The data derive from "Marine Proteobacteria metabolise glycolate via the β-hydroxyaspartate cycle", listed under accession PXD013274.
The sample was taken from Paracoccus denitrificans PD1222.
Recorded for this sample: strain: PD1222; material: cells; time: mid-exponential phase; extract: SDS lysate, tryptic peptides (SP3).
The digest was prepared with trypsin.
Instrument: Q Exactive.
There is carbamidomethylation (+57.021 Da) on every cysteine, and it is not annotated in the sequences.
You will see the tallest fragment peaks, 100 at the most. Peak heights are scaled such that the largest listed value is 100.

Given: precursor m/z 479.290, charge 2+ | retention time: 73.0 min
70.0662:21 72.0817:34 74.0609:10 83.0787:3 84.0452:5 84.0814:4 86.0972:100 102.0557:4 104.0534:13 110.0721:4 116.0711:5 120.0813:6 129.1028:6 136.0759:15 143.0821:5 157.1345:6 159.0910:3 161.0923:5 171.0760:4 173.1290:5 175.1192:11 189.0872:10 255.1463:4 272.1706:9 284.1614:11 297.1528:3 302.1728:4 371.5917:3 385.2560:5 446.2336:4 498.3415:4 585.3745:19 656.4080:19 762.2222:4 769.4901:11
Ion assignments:
y1	175.12
y2	272.17
y3	385.26
y4	498.34
y5	585.37
y6	656.41
y7	769.49
b2	189.09
b3	302.17
y2-NH3	255.15
b2-H2O	171.08
b3-H2O	284.16
a2	161.09
imm. P	70.07
imm. T	74.06
imm. L/I	86.10
Proposed peptides:
- STLASLIPR: 99%
Formula: C42H76N12O13 | Intensity explained: 65% | Cleavages seen: 7 of 8 | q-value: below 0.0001 | Protein match: ABC transporter related protein (Pden_1493, A1B249) | Protein positions: 393-401 | Residues the ladder does not order: S1-T2